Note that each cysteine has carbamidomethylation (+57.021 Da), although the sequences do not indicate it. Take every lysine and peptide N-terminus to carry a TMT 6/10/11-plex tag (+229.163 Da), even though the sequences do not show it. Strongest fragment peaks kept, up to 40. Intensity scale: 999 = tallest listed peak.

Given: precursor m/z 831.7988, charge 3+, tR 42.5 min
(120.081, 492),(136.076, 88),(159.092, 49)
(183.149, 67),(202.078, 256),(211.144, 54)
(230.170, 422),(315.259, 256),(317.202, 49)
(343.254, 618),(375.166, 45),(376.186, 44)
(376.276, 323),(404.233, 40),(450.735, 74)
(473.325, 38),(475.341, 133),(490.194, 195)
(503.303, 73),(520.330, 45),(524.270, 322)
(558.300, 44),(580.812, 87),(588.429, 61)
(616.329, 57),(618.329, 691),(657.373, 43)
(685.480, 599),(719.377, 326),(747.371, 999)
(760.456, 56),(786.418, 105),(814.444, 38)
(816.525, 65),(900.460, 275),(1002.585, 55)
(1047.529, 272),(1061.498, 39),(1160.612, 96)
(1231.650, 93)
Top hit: IAENENFIAFLDAMPLVK - 99%
Modifications: only the fixed ones | Molecular formula: C110[13C]8H187N23[15N]2O31S | Calculated monoisotopic mass: 2492.3755 Da | Matched intensity: 53% | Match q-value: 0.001 | Protein: HIT family protein (EU348_20200, A0A411DSL3) | Protein positions: 18-35 | Precursor neutral mass: 2492.375 Da | Order not fixed by the main ion series: A2-N4, F10-L11, D12-A13
Annotated peaks:
m/z 120.081: imm F
m/z 183.149: internal PL-CO
m/z 211.144: internal PL
m/z 230.170: cleaved tag
m/z 315.259: a1
m/z 343.254: b1
m/z 376.186: internal FLD
m/z 376.276: y1
m/z 475.341: y2
m/z 588.429: y3
m/z 657.373: b4
m/z 685.480: y4
m/z 786.418: b5
m/z 816.525: y5
m/z 900.460: b6
m/z 1002.585: y7
m/z 1047.529: b7
m/z 1160.612: b8
m/z 1231.650: b9

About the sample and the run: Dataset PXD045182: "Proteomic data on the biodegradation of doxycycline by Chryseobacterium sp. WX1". The sample originates from Chryseobacterium sp. P567. Sample conditions: strain: WX1; material: cells; time: 24 h; medium: doxycycline degradation medium. Peptides were generated by digestion with trypsin. Fragmentation was carried out by HCD, with Orbitrap Exploris 480 as the instrument.